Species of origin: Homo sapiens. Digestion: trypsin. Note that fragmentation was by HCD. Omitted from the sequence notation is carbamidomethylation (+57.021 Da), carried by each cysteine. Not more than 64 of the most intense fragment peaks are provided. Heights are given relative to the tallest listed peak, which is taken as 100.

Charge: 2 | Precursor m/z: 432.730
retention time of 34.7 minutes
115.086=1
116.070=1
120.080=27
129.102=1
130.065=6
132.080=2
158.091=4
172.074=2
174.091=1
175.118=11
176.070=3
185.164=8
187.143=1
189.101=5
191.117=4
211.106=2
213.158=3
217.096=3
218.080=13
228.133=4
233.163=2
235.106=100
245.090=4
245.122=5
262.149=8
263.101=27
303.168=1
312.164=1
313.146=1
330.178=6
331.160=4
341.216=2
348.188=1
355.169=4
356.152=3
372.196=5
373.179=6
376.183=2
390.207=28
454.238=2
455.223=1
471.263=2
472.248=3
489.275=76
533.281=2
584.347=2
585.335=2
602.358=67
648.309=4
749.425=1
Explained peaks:
175.118	y1 +R
262.149	y2 +S
390.207	y3 +Q
489.275	y4 +V
602.358	y5 +I
749.425	y6 +F
263.101	b2 +N[+0.9840]F
376.183	b3 +I
158.091	y1-NH3
245.122	y2-NH3
372.196	y3-H2O
373.179	y3-NH3
471.263	y4-H2O
472.248	y4-NH3
584.347	y5-H2O
585.335	y5-NH3
245.090	b2-H2O
235.106	a2
348.188	a3
185.164	internal IV-CO
213.158	internal IV
228.133	internal VQ
341.216	internal IVQ
120.080	immonium F
Likeliest peptide: N[+0.9840]FIVQSR
Reliability: 0.99
Molecular formula: C38H61N11O12 | Calculated mass: 863.4501 Da | Protein: UBX domain-containing protein 2B (UBXN2B, Q14CS0) | Residues: 284-290 | Organism: Homo sapiens | Precursor neutral mass: 863.445 Da